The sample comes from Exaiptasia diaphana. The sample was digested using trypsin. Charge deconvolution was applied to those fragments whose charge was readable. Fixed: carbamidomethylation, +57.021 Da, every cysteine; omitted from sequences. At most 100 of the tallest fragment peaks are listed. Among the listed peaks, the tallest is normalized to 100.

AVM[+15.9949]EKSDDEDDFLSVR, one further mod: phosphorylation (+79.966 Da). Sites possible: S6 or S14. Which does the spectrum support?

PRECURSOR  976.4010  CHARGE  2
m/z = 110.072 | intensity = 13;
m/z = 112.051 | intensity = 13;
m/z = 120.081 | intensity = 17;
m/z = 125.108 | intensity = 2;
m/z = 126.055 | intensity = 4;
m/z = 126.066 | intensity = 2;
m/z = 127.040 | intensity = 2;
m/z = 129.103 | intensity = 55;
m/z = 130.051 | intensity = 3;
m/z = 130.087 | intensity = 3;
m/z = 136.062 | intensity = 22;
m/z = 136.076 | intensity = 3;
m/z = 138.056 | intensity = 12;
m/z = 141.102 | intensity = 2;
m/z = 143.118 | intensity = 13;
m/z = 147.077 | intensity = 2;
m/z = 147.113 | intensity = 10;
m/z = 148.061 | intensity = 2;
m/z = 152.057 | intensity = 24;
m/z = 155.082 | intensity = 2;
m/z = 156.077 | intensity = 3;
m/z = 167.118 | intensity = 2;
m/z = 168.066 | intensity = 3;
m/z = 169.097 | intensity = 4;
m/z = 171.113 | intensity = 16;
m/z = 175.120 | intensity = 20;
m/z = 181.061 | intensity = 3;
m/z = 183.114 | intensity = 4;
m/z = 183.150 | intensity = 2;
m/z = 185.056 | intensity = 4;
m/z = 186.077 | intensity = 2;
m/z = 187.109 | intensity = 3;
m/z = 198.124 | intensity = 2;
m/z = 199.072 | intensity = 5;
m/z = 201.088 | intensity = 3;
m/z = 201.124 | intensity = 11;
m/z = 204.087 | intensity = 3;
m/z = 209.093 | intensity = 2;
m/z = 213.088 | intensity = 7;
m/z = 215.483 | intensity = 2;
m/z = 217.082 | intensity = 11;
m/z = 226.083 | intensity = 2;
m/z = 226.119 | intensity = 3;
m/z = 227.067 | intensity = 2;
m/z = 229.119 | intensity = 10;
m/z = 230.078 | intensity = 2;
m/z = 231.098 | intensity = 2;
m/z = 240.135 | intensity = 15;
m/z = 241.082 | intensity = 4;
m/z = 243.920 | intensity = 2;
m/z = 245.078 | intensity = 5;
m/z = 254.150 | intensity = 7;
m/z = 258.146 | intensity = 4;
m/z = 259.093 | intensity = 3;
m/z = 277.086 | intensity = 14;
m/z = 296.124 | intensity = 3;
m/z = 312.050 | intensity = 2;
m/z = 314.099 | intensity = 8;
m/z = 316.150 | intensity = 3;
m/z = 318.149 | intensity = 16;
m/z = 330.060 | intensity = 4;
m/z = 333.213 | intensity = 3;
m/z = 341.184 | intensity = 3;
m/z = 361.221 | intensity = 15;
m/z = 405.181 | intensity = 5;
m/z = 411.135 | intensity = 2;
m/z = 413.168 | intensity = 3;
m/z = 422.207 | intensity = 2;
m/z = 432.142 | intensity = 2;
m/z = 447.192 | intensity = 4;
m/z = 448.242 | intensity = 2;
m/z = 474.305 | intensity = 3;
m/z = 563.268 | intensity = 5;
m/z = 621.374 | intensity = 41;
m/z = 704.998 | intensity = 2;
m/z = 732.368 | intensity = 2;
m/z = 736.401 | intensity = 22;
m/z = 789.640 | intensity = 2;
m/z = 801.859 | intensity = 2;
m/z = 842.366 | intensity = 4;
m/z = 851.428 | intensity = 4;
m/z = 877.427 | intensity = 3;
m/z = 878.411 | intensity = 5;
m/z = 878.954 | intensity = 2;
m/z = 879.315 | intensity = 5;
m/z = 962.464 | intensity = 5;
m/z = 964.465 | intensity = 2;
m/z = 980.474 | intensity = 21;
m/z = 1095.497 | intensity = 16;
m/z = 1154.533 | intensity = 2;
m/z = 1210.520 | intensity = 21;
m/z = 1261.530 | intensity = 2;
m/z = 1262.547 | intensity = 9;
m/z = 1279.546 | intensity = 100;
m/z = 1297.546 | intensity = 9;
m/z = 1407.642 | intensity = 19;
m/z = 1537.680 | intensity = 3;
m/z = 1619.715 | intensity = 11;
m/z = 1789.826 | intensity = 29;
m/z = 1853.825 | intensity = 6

S6 carries the modification: AVM[+15.9949]EKS[+79.9663]DDEDDFLSVR. The observation of y5 at 621.374, y6 at 736.401 and y10 at 1210.520 is consistent with S6 and inconsistent with S14.

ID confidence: 99%
What each peak is: imm F 120.081, a2 143.118, SV-H2O internal 169.097, b2 171.113, y1 175.120, LS-H2O internal 183.114, SV internal 187.109, LS internal 201.124, DE-CO internal 217.082, DE-H2O internal 227.067, EK-H2O internal 240.135, DE internal 245.078, b3-CH4SO 254.150, EK internal 258.146, M[+15.9949]E internal 277.086, b3 318.149, y3 361.221, M[+15.9949]EK internal 405.181, KS[+79.9663]D internal 411.135, b4 447.192, y4 474.305, y5 621.374, y6 736.401, y14-H3PO4 2+ 842.366, y7 851.428, y8-H2O 962.464, y8 980.474, y9 1095.497, y10 1210.520, y11-H3PO4 1279.546, y12-H3PO4 1407.642